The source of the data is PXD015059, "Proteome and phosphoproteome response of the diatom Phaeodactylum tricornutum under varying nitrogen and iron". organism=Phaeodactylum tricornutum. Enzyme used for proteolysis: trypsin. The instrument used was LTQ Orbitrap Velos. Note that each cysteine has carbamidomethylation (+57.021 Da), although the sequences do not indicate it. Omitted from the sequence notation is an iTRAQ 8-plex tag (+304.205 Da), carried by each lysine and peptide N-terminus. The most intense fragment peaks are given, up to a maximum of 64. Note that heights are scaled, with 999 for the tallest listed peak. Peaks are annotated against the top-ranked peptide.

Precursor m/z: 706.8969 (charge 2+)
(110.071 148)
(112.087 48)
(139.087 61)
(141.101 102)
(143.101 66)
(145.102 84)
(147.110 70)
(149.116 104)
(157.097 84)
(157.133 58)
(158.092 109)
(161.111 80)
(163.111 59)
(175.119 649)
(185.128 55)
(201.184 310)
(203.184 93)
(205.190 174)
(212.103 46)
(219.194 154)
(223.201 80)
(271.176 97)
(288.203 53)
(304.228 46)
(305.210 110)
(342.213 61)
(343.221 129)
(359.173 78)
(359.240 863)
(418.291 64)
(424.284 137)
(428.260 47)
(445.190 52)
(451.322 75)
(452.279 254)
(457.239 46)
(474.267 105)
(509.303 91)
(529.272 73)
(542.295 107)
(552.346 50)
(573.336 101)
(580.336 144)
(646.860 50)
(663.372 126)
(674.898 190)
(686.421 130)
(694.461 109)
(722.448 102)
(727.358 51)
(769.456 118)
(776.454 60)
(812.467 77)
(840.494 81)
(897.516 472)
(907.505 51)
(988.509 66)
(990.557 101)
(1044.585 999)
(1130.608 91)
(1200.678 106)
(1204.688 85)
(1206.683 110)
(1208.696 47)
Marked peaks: 175.12 [y(1) +R], 288.20 [y(2) +L], 359.24 [y(3) +A], 474.27 [y(4) +D], 573.34 [y(5) +V], 686.42 [y(6) +I], 452.28 [b(1) +F], 509.30 [b(2) +G], 580.34 [b(3) +A], 158.09 [y(1)-NH3], 271.18 [y(2)-NH3], 342.21 [y(3)-NH3], 457.24 [y(4)-NH3], 769.46 [y(7)-CH4SO], 840.49 [y(8)-CH4SO], 897.52 [y(9)-CH4SO], 663.37 [b(4)-CH4SO], 990.56 [b(7)-CH4SO], 424.28 [a(1)], 552.35 [a(3)], 674.90 [precursor-CH4SO++], 112.09 [imm. R-NH3], 305.21 [intact tag]
Candidates:
1. FGAM(ox)IVDALR	0.99
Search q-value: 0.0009
Protein's organism: Phaeodactylum tricornutum
Neutral mass: 1411.779 Da
Order not fixed by the main ion series: none